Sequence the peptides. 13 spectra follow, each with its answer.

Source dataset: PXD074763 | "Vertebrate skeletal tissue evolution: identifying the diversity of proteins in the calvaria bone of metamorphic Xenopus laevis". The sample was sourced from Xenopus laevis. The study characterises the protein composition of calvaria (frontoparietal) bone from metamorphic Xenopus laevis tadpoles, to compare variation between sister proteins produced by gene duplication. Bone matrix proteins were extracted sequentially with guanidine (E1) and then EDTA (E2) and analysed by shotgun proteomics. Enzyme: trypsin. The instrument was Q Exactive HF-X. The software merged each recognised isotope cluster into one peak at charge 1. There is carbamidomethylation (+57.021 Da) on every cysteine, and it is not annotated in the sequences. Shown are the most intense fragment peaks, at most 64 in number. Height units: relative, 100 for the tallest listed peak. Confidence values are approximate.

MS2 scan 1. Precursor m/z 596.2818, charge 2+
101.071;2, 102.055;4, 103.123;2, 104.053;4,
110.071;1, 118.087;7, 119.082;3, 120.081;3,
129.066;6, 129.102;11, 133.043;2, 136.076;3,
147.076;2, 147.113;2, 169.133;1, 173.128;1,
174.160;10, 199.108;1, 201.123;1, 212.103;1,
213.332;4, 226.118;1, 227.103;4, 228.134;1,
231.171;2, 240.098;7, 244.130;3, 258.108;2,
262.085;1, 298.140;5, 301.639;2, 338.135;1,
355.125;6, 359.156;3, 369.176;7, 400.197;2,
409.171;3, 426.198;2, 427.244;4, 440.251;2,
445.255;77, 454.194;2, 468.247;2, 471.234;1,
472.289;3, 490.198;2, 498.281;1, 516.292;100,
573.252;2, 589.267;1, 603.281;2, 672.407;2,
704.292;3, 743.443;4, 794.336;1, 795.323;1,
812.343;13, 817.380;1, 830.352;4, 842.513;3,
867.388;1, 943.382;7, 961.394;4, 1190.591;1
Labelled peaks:
118.087  y1
231.171  y2
258.108  b2
830.352  b7
961.394  b8
240.098  b2-H2O
355.125  b3-H2O
454.194  b4-H2O
812.343  b7-H2O
943.382  b8-H2O
102.055  a1
101.071  immonium Q
104.053  immonium M
Leading candidate: EQDVDKDMIV [0.90]
Molecular formula: C49H82N12O20S
Backbone bonds with an ion: 4 of 9
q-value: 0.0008

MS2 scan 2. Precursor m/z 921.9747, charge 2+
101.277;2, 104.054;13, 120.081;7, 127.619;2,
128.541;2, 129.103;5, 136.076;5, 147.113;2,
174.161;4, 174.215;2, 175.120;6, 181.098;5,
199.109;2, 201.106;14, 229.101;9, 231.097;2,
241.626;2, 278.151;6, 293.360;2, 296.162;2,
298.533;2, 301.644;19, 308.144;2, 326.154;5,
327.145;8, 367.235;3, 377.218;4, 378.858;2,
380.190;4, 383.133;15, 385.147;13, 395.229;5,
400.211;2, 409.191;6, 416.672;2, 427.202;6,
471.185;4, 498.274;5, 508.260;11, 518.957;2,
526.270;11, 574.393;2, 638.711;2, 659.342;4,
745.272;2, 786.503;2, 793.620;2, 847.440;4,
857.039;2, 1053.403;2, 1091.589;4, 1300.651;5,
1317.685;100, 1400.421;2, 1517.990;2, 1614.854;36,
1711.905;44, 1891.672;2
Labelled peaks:
175.120  y1
1091.589  y9
1317.685  y11
659.342  y11++
1614.854  y14
1711.905  y15
229.101  b2
326.154  b3
427.202  b4
526.270  b5
1300.651  y11-NH3
308.144  b3-H2O
409.191  b4-H2O
508.260  b5-H2O
201.106  a2
498.274  a5
181.098  PT-H2O internal
199.109  PT internal
278.151  PPT-H2O internal
296.162  PPT internal
395.229  PPTV internal
104.054  immonium M
120.081  immonium F
Leading candidate: MPPTVPESVNQLFLDR [0.90]
Molecular formula: C82H131N21O25S
Backbone bonds with an ion: 7 of 15
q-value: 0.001
Protein: LRRNT domain-containing protein (prelp.S, A0A974HVP4)
Residues: 227-242

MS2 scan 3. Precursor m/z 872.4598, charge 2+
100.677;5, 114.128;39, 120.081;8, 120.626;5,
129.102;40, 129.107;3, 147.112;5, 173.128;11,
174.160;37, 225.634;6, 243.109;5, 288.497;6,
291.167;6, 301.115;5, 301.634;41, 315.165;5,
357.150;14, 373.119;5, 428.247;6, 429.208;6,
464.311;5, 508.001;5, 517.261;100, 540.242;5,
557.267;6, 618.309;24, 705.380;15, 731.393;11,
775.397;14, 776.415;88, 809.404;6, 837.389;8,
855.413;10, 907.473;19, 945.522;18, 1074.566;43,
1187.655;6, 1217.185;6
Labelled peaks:
147.112  y1
291.167  y3
517.261  y5
618.309  y6
731.393  y7
945.522  y9
1074.566  y10
1187.655  y11
315.165  b3
429.208  b4
557.267  b5
129.102  y1-H2O
540.242  b5-NH3
173.128  a2
357.150  NNQ internal
Leading candidate: SLNNQIETILTPEGSK [0.99]
Molecular formula: C74H126N20O28
Backbone bonds with an ion: 10 of 15
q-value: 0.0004

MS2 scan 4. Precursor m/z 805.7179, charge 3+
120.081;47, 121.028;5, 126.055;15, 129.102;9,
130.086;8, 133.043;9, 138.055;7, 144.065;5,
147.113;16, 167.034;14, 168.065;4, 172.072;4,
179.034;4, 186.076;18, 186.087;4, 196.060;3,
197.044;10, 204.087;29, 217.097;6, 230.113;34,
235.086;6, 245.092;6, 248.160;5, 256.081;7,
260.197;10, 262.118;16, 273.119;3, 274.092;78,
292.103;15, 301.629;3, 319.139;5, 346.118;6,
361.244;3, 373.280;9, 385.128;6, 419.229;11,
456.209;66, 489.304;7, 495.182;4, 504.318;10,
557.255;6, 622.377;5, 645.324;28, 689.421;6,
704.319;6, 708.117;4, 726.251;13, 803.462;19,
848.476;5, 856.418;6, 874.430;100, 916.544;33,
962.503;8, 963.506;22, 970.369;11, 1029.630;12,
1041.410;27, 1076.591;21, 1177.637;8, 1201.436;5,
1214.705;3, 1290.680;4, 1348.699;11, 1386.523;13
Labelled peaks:
147.113  y1
248.160  y2
361.244  y3
489.304  y5
689.421  y7
803.462  y8
916.544  y9
1029.630  y10
1214.705  y12
385.128  b3
726.251  b6
970.369  b8
1041.410  b9
1201.436  b10
1386.523  b12
129.102  y1-H2O
130.086  y1-NH3
346.118  CGQ internal
120.081  immonium F
133.043  immonium C(cam)
Leading candidate: SCHPEDPFACGQILNTVGAITK [0.99]
Molecular formula: C103H163N29O34S2
Backbone bonds with an ion: 13 of 21
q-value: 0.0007
Protein: Vitamin K-dependent protein Z (proz.L, A0A1L8HH14)
Residues: 166-187

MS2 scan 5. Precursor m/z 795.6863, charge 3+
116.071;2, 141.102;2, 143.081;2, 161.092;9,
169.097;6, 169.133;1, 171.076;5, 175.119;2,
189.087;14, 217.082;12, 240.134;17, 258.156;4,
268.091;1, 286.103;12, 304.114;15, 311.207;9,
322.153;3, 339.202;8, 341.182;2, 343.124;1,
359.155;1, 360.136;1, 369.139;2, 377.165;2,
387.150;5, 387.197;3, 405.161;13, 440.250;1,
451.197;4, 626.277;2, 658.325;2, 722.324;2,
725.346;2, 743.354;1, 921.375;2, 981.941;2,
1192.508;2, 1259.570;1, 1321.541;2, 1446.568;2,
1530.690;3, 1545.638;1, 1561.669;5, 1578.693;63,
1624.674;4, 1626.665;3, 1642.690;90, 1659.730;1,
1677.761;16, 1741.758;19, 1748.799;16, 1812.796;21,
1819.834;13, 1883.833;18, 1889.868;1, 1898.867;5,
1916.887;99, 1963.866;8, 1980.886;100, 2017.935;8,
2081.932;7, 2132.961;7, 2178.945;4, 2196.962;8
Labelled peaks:
175.119  y1
322.153  y2
451.197  y3
722.324  y5
1446.568  y11
1545.638  y12
1642.690  y13
1741.758  y14
1812.796  y15
1883.833  y16
1980.886  y17
2081.932  y18
2196.962  y19
189.087  b2
304.114  b3
405.161  b4
743.354  b8
1819.834  b17
258.156  y2-CH4SO
387.197  y3-CH4SO
658.325  y5-CH4SO
1578.693  y13-CH4SO
1624.674  y13-H2O
1677.761  y14-CH4SO
1748.799  y15-CH4SO
1916.887  y17-CH4SO
1963.866  y17-NH3
981.941  y17-H2O++
2017.935  y18-CH4SO
2132.961  y19-CH4SO
2178.945  y19-H2O
171.076  b2-H2O
286.103  b3-H2O
387.150  b4-H2O
626.277  b7-H2O
725.346  b8-H2O
1530.690  b15-H2O
161.092  a2
377.165  a4
141.102  PA-CO internal
143.081  AA internal
169.097  PA internal
217.082  DT internal
240.134  PAA internal
339.202  PAAV internal
341.182  TPAA internal
Leading candidate: TSDTPAAVPVACYQSDRDEM[+15.9949]R [0.99]
Molecular formula: C96H153N29O38S2
Backbone bonds with an ion: 14 of 20
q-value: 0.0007

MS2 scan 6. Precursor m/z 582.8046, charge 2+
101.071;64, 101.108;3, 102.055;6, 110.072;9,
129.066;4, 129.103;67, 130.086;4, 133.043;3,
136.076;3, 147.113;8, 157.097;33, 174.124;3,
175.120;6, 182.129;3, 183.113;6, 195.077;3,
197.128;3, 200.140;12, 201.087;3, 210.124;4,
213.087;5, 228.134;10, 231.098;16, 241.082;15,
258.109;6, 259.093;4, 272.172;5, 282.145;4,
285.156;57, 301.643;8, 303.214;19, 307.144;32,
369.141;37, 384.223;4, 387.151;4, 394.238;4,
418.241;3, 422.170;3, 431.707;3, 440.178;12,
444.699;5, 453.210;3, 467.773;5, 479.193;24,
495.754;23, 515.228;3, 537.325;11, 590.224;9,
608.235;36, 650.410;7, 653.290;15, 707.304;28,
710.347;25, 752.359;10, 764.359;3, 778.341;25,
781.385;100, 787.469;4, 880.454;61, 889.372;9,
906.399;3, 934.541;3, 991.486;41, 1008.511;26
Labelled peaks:
147.113  y1
303.214  y2
418.241  y3
710.347  y5
781.385  y6
880.454  y7
1008.511  y8
157.097  b2
285.156  b3
384.223  b4
130.086  y1-NH3
764.359  y6-NH3
991.486  y8-NH3
495.754  y8-H2O++
129.103  a2
200.140  VQ-CO internal
201.087  AE internal
228.134  VQ internal
101.071  immonium Q
101.108  immonium K
102.055  immonium E
136.076  immonium Y
Leading candidate: GVQVAEYDRK [0.99]
Molecular formula: C50H81N15O17
Backbone bonds with an ion: 7 of 9
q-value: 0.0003
Protein: Uncharacterized protein LOC108704227 (LOC108704227, A0A8J0U4U7)
Residues: 64-73

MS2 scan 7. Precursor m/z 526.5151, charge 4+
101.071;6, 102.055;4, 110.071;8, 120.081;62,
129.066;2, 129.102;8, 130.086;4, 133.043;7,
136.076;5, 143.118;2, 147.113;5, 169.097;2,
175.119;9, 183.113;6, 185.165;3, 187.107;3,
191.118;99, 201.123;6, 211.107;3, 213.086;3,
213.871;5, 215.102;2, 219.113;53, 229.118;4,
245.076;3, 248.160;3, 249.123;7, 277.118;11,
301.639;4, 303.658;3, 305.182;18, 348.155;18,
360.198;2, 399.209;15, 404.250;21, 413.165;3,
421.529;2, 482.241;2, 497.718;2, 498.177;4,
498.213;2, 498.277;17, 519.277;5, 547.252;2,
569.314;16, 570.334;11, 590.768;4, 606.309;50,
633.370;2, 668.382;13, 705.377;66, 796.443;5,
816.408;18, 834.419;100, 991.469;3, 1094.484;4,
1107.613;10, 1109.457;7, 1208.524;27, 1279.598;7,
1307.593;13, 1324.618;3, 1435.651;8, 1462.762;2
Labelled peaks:
175.119  y1
399.209  y3
498.277  y4
569.314  y5
668.382  y6
796.443  y7
215.102  b2
1094.484  b9
1208.524  b10
1307.593  b11
1435.651  b12
187.107  a2
1279.598  a11
101.071  immonium Q
110.071  immonium H
120.081  immonium F
133.043  immonium C(cam)
Leading candidate: VDCFGHHLQNVQVAVSHR [0.99]
Molecular formula: C90H139N31O26S
Backbone bonds with an ion: 9 of 17
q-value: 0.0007
Protein: Extracellular matrix protein 1 (LOC108699341, A0A1L8FBY0)
Residues: 432-449

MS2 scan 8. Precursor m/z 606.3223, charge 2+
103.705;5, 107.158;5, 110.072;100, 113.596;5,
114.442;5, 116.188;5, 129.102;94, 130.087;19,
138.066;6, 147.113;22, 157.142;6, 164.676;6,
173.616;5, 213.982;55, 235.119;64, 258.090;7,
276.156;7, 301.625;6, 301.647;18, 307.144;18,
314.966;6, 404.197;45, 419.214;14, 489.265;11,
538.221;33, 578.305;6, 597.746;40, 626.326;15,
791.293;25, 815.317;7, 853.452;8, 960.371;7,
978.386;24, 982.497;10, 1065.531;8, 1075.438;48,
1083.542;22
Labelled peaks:
147.113  y1
276.156  y2
489.265  y4
626.326  y5
853.452  y8
982.497  y9
1083.542  y10
419.214  b8++
1065.531  b10
129.102  y1-H2O
130.087  y1-NH3
110.072  immonium H
Leading candidate: KTEGAVHNVEK [0.99]
Molecular formula: C51H86N16O18
Backbone bonds with an ion: 8 of 10
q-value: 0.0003
Protein: coagulation factor Xa (f10.L, Q6PAG2)
Residues: 288-298

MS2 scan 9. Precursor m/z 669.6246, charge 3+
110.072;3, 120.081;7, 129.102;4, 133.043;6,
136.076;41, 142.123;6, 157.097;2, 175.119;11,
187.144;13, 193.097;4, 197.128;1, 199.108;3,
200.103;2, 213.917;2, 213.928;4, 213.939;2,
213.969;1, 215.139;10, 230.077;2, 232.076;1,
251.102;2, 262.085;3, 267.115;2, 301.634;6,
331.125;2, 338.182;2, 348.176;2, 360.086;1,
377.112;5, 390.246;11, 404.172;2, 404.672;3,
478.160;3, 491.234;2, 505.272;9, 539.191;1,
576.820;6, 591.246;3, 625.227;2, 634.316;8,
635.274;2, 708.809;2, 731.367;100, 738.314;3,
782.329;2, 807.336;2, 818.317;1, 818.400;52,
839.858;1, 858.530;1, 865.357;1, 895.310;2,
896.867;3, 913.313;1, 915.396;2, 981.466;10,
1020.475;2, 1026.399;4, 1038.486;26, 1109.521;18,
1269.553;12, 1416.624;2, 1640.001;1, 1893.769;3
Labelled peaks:
175.119  y1
390.246  y3
505.272  y4
634.316  y5
731.367  y6
818.400  y7
981.466  y8
491.234  y8++
1038.486  y9
1109.521  y10
1269.553  y11
635.274  y11++
1416.624  y12
708.809  y12++
782.329  y13++
896.867  y15++
1893.769  y16
215.139  b2
591.246  b5
738.314  b6
1026.399  b9
1020.475  y9-H2O
197.128  b2-H2O
187.144  a2
230.077  DN internal
232.076  CA internal
251.102  YS internal
262.085  NM[+15.9949] internal
331.125  TDN internal
377.112  DNM[+15.9949] internal
478.160  TDNM[+15.9949] internal
120.081  immonium F
133.043  immonium C(cam)
136.076  immonium Y
Leading candidate: ITDNM[+15.9949]FCAGYSPEDSKR [0.99]
Molecular formula: C83H127N23O31S2
Backbone bonds with an ion: 14 of 16
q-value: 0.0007

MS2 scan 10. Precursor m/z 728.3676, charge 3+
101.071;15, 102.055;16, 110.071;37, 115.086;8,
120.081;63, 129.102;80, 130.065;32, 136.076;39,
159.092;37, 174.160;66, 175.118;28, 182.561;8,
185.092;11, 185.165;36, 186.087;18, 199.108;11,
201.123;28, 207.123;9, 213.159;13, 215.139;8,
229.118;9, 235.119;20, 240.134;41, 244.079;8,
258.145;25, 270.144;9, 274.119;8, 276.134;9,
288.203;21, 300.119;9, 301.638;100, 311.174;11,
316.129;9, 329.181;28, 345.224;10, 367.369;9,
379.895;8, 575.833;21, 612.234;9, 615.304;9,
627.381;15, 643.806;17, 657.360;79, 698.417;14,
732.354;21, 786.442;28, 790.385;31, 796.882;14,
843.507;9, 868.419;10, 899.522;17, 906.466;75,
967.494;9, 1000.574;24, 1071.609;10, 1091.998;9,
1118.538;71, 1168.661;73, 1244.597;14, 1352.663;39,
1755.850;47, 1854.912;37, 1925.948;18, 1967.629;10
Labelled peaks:
175.118  y1
906.466  y8
1118.538  y10
1352.663  y12
1755.850  y15
1854.912  y16
1925.948  y17
258.145  b3
329.181  b4
732.354  y13-NH3++
240.134  b3-H2O
311.174  b4-H2O
101.071  immonium Q
110.071  immonium H
120.081  immonium F
Leading candidate: GSLAVFQQPHPDPDTLSAFR [0.90]
Molecular formula: C98H147N27O30
Backbone bonds with an ion: 7 of 19
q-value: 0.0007

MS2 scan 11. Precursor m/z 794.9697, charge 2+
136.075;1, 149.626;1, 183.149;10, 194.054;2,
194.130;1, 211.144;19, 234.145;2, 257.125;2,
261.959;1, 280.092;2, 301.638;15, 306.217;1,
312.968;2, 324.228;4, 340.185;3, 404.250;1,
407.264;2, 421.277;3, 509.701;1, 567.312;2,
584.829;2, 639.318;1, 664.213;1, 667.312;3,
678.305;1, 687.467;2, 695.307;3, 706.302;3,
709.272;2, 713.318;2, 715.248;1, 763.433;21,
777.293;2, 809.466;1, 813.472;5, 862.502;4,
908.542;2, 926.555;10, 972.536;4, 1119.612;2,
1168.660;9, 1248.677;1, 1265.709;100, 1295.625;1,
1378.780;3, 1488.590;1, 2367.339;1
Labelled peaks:
972.536  y9
1168.660  y11
584.829  y11++
1265.709  y12
1378.780  y13
211.144  b2
324.228  b3
421.277  b4
1248.677  y12-NH3
306.217  b3-H2O
183.149  a2
407.264  LPPV internal
Leading candidate: IPLPPVILAELGNDK [0.90]
Molecular formula: C74H125N17O21
Backbone bonds with an ion: 4 of 14
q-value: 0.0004

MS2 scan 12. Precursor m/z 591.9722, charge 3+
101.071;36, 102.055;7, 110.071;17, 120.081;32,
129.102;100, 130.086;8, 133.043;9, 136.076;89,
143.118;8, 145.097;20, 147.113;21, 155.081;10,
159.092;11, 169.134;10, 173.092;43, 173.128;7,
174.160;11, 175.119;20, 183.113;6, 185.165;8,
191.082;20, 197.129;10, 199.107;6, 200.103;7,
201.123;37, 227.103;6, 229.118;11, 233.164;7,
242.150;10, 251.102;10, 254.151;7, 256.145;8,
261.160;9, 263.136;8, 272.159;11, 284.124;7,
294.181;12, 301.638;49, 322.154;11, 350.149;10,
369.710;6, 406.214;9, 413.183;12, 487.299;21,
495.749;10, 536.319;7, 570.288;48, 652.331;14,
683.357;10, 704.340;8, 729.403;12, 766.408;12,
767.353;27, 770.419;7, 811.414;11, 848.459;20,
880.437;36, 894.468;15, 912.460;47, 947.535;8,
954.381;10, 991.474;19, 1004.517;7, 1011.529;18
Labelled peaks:
147.113  y1
294.181  y2
652.331  y5
767.353  y6
880.437  y7
570.288  b6
766.408  b8
894.468  b9
129.102  y1-H2O
130.086  y1-NH3
991.474  y8-NH3
495.749  y8-H2O++
254.151  GPV internal
284.124  PEG internal
101.071  immonium Q
102.055  immonium E
120.081  immonium F
Leading candidate: GTKPEGPVQIDTEQFK [0.90]
Molecular formula: C78H124N20O27
Backbone bonds with an ion: 7 of 15
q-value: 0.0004
Protein: Matrix metalloproteinase-18-like (LOC108699276, A0A1L8FB35)
Residues: 54-69

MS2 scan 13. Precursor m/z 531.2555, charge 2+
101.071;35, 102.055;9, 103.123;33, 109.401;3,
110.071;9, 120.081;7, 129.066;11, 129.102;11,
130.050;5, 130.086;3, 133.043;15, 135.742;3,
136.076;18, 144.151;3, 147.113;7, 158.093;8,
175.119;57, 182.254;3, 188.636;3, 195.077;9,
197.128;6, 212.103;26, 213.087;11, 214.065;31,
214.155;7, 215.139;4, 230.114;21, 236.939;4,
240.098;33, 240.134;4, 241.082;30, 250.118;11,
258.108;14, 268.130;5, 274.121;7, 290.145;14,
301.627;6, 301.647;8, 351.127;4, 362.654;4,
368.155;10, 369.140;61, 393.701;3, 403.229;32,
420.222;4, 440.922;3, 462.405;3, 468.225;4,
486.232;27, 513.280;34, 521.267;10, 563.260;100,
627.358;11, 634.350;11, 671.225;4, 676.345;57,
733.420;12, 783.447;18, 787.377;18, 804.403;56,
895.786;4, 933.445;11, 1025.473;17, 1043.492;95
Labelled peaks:
175.119  y1
290.145  y2
403.229  y3
563.260  y4
676.345  y5
804.403  y6
933.445  y7
258.108  b2
158.093  y1-NH3
787.377  y6-NH3
393.701  y6-H2O++
240.098  b2-H2O
241.082  b2-NH3
368.155  b3-H2O
369.140  b3-NH3
101.071  a1
230.114  a2
274.121  LC internal
102.055  immonium E
133.043  immonium C(cam)
Leading candidate: QEQLCLDR [0.99]
Molecular formula: C42H72N14O16S
Backbone bonds with an ion: 7 of 7
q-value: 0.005